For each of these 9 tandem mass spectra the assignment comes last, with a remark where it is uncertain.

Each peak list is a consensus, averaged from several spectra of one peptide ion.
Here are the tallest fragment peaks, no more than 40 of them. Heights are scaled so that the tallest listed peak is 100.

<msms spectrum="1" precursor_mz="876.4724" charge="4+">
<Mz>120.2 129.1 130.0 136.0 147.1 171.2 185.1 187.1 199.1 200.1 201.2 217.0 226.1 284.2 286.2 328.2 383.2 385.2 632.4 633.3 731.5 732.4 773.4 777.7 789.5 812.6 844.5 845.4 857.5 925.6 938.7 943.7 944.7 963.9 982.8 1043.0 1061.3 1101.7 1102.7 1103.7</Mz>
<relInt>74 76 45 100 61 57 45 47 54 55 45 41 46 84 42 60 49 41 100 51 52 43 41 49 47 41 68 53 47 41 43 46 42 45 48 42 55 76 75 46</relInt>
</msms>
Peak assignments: 147.1 is y1, 632.4 is y6, 731.5 is y7, 844.5 is y8, 943.7 is y9, 1101.7 is y11, 171.2 is b2, 284.2 is b3, 383.2 is b4, 812.6 is b9, 925.6 is b10, 120.2 is imm. F, 136.0 is imm. Y, 633.3 is y6 iso1
Rank 1: GILVVGESGLFTPDDVAYVQNAGVSAVLVGESLVK
Match confidence: 0.90
Calculated mass: 3501.8607 Da
Backbone bonds with an ion: 11 of 34

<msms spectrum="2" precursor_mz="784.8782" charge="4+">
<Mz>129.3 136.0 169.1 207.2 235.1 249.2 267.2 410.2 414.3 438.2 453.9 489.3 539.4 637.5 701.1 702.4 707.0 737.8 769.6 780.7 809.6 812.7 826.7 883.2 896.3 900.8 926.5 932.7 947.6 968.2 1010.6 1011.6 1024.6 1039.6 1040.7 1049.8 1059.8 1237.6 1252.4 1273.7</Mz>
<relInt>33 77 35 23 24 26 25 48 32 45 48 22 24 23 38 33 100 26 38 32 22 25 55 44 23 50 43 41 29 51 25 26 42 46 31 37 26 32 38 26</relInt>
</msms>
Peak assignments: 539.4 is y5, 702.4 is y6, 1010.6 is y10, 1237.6 is y13, 701.1 is y14(2+), 769.6 is y15(2+), 826.7 is y16(2+), 883.2 is y17(2+), 932.7 is y18(2+), 968.2 is y19(2+), 1049.8 is y20(2+), 737.8 is y21(3+), 1252.4 is y23(2+), 900.8 is y25(3+), 438.2 is b4, 926.5 is b8, 1039.6 is b9, 1273.7 is b11, 637.5 is b11(2+), 812.7 is b23(3+), 1011.6 is a9, 780.7 is prec-H2O(4+), 136.0 is imm. Y, 1040.7 is b9 iso1
Rank 1: GDQHPVYELYAVINHYGGLGGGHYSAYAK
Match confidence: 0.99
Calculated mass: 3135.4839 Da
Backbone bonds with an ion: 14 of 28

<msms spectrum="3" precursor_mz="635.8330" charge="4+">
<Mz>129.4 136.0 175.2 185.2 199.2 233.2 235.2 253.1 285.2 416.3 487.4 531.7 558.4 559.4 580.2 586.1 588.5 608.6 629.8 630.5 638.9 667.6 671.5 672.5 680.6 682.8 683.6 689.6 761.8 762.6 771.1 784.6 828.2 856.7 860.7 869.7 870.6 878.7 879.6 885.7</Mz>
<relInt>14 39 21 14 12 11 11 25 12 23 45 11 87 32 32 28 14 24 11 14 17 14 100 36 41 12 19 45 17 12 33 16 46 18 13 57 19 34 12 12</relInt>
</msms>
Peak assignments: 175.2 is y1, 416.3 is y4, 487.4 is y5, 558.4 is y6, 671.5 is y7, 784.6 is y8, 885.7 is y9, 683.6 is y13(2+), 253.1 is b2, 531.7 is b10(2+), 588.5 is b11(2+), 638.9 is b12(2+), 689.6 is b13(2+), 771.1 is b14(2+), 235.2 is b2-H2O, 680.6 is b13-H2O(2+), 136.0 is imm. Y, 559.4 is y6 iso1, 672.5 is y7 iso1
Rank 1: HDASPSVRPDLTTYN[+0.9840]TLLAAAAVR
Match confidence: 0.99
Calculated mass: 2539.3031 Da
Backbone bonds with an ion: 13 of 23

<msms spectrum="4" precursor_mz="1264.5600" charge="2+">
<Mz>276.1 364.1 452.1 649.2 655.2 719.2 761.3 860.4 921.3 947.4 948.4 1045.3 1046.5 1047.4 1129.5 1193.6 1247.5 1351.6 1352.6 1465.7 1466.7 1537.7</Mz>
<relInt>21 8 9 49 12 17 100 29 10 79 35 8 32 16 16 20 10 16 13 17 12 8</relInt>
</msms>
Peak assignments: 276.1 is y2, 761.3 is y7, 860.4 is y8, 947.4 is y9, 1046.5 is y10, 1193.6 is y11, 1351.6 is y13, 1465.7 is y14, 719.2 is b7, 921.3 is b9, 1045.3 is b11-H2O, 1247.5 is b13-NH3 or y12-NH3, 948.4 is y9 iso1, 1047.4 is y10 iso1, 1352.6 is y13 iso1, 1466.7 is y14 iso1
Rank 1: GEAM[+15.9949]QDASDAANSAM[+15.9949]VSVIGLDSEK
Match confidence: 0.90
Calculated mass: 2527.1054 Da
Backbone bonds with an ion: 10 of 24

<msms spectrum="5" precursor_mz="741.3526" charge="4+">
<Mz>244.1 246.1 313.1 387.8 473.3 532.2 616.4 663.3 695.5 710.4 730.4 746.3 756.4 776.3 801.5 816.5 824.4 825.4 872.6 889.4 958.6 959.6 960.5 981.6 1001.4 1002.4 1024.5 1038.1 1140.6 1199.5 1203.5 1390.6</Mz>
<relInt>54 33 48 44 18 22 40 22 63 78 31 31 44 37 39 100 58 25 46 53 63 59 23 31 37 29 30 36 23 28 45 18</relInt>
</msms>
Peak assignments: 246.1 is y2, 889.4 is y7, 1390.6 is y12, 981.6 is y17(2+), 730.4 is y19(3+), 532.2 is b5, 1001.4 is b9, 1199.5 is b11-H2O, 387.8 is b7(2+) or y6(2+), 756.4 is y6-H2O or b7-H2O
Rank 1: GHSYSEIINESLIESVDSLN[+0.9840]PFM[+15.9949]HAR
Match confidence: 0.50
Could also be: GHSYSEIIN[+0.9840]ESLIESVDSLNPFM[+15.9949]HAR, probability 0.35
The doubt is over which residue is modified.

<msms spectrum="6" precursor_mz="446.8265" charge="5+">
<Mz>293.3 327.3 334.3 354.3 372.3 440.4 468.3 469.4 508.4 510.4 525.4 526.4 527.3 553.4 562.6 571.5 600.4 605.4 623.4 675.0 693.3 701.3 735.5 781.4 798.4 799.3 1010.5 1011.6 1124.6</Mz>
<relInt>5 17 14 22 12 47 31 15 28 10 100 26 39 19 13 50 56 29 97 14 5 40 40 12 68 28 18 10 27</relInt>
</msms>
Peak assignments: 525.4 is y4, 735.5 is y6, 1010.5 is y8, 1124.6 is y9, 675.0 is y11(2+), 508.4 is y4-NH3, 605.4 is y5-NH3, 354.3 is b3-NH3, 468.3 is b4-H2O, 526.4 is y4 iso1, 1011.6 is y8 iso1
Rank 1: KLEDIVPSSHNC[+57.0215]DIPHVNR
Match confidence: 0.90
Calculated mass: 2229.0960 Da
Backbone bonds with an ion: 5 of 18

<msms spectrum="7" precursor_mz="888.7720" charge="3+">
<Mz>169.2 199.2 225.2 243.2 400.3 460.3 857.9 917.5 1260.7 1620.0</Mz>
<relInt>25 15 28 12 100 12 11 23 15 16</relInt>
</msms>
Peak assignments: 400.3 is y4, 1260.7 is y12, 1620.0 is y15, 225.2 is b2, 917.5 is b8
Rank 1: HSSM[+15.9949]PVFDKPVYDDDIFVGVPGVK
Match confidence: 0.60

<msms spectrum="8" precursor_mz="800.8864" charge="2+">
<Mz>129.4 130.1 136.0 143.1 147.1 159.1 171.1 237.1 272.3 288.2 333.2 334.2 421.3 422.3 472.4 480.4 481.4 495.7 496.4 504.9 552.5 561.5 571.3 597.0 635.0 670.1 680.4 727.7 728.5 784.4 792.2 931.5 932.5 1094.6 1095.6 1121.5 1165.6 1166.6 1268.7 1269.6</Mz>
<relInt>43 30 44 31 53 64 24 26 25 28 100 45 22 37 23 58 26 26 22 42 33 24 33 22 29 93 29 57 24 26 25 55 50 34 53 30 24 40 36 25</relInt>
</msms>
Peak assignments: 147.1 is y1, 333.2 is y2, 480.4 is y3, 680.4 is y5, 931.5 is y7, 670.1 is y12(2+), 727.7 is y13(2+), 571.3 is b6, 784.4 is b8, 504.9 is b10(2+), 1121.5 is b11, 561.5 is b11(2+), 1268.7 is b12, 635.0 is b12(2+), 792.2 is prec-H2O(2+), 159.1 is imm. W, 1269.6 is b12 iso1
Rank 1: FN[+0.9840]GGGHVNHSIFWK
Match confidence: 0.90
Could also be: FNGGGHVN[+0.9840]HSIFWK, probability 0.05
The doubt is over which residue is modified.
Calculated mass: 1599.7583 Da
Backbone bonds with an ion: 10 of 13

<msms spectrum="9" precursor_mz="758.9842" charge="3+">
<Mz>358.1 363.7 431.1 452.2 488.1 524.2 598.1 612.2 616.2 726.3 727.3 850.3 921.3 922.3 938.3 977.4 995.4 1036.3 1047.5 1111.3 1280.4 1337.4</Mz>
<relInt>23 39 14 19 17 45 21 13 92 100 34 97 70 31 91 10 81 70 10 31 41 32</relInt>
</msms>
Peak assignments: 524.2 is y4, 726.3 is y6, 363.7 is y6(2+), 938.3 is y8, 995.4 is y9, 358.1 is b4, 616.2 is b6, 850.3 is b8, 921.3 is b9, 1036.3 is b10, 1280.4 is b12, 1337.4 is b13, 977.4 is y9-H2O, 598.1 is b6-H2O, 452.2 is y12(3+) or b9-H2O(2+), 727.3 is y6 iso1, 922.3 is b9 iso1
Rank 1: KGGDEEYAADEDGPDTTDHPR
Match confidence: 0.90
Calculated mass: 2273.9309 Da
Backbone bonds with an ion: 9 of 20

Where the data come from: Sample: Zea mays. For these spectra the fragmentation method was HCD. Expect fragment mass errors of up to 0.5 m/z.